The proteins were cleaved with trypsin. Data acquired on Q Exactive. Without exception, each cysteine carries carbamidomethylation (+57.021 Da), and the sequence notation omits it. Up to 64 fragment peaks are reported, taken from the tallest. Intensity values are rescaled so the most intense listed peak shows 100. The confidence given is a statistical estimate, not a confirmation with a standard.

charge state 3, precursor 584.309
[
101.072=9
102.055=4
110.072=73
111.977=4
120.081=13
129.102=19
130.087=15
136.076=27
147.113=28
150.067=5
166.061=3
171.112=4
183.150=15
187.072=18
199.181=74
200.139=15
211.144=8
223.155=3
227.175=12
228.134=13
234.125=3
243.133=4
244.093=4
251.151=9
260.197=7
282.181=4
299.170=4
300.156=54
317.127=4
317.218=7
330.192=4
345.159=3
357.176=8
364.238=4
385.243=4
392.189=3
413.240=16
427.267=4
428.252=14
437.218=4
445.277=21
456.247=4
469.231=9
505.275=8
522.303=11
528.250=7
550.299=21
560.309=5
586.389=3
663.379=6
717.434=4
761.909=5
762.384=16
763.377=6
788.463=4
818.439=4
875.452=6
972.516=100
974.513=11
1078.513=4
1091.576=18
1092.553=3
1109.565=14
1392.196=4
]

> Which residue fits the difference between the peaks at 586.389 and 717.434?
The gap equals 131.045 and corresponds to methionine (M), which has a residue mass of 131.040.

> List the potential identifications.
1. NLEVYQDTAMNVIIK 99%

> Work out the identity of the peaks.
mz,ion
101.072,imm. Q
102.055,imm. E
129.102,y1-18
130.087,y1-17
136.076,imm. Y
147.113,y1
200.139,a2
228.134,b2
260.197,y2
357.176,b3
428.252,a4
456.247,b4
586.389,y5
717.434,y6
762.384,y13^2
788.463,y7
Probably co-isolated: ILGELIHPIAMDQGLK (3+), giving b2 227.175, y3 317.218, b4 413.240, y4 445.277, y9 972.516